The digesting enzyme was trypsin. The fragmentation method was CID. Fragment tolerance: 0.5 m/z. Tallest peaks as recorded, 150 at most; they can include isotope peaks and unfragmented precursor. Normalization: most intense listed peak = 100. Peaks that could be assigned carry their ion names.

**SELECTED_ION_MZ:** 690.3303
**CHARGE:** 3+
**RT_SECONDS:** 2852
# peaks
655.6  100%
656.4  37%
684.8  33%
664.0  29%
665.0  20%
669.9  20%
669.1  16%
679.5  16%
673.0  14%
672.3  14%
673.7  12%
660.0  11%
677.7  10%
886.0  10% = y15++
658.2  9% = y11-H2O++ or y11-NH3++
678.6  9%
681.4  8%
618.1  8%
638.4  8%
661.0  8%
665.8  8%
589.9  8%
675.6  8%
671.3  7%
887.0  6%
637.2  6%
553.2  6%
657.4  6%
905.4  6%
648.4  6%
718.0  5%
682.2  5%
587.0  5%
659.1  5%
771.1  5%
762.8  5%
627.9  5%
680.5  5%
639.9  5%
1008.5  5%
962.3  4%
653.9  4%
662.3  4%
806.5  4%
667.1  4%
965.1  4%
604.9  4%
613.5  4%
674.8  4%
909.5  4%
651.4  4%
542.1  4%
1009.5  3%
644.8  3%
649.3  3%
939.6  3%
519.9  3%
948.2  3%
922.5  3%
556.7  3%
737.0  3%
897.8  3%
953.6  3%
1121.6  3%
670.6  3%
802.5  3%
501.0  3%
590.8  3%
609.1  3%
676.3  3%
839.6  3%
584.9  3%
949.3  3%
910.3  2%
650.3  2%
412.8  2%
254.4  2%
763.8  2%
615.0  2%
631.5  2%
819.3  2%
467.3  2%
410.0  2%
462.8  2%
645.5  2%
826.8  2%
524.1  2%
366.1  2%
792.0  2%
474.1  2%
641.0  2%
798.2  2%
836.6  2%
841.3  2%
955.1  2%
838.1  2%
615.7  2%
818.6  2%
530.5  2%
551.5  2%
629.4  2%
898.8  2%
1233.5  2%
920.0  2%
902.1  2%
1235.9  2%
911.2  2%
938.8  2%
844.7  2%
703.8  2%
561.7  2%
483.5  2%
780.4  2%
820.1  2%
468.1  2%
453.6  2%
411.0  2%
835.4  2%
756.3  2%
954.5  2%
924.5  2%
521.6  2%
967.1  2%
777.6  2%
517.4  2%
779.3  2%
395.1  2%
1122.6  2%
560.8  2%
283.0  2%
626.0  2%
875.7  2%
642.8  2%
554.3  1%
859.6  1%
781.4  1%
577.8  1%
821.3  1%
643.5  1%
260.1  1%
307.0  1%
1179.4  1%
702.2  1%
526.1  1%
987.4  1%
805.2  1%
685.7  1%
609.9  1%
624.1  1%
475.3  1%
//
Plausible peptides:
  [Carbamidomethyl]-QLTEHAVEGDC[Carbamidomethyl]DFHILK (prob. 0.60)
Precursor neutral mass: 2067.969 Da